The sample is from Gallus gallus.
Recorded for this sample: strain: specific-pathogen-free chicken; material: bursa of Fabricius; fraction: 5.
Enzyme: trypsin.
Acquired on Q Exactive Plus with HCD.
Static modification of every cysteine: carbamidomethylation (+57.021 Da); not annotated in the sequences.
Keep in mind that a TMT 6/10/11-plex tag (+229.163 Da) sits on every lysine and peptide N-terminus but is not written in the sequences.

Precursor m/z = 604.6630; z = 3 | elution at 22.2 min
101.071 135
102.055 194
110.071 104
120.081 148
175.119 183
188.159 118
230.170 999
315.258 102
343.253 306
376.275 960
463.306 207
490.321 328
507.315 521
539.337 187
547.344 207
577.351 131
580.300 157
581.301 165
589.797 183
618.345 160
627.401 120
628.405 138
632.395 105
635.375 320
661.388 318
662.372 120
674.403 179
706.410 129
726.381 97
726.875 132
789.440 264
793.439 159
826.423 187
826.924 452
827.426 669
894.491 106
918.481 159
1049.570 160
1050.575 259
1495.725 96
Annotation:
mz,ion
230.17,whole tag
376.28,y1
507.32,y2
490.32,b2
635.38,y3
661.39,b4
343.25,b1
789.44,b5
547.34,b3
102.06,imm E
618.35,y3-NH3
793.44,y5
918.48,b6
120.08,imm F
101.07,imm Q
706.41,y4
894.49,y6
315.26,a1
Proposed sequence: IFGNQETSAQMK [0.99]
Molecular formula: C73[13C]8H132N18[15N]2O24S
Calculated monoisotopic mass: 1810.9653 Da
Mass error: +1.0 ppm
Cleavages seen: 11 of 11
Neutral mass: 1810.967 Da
Order taken from the database: none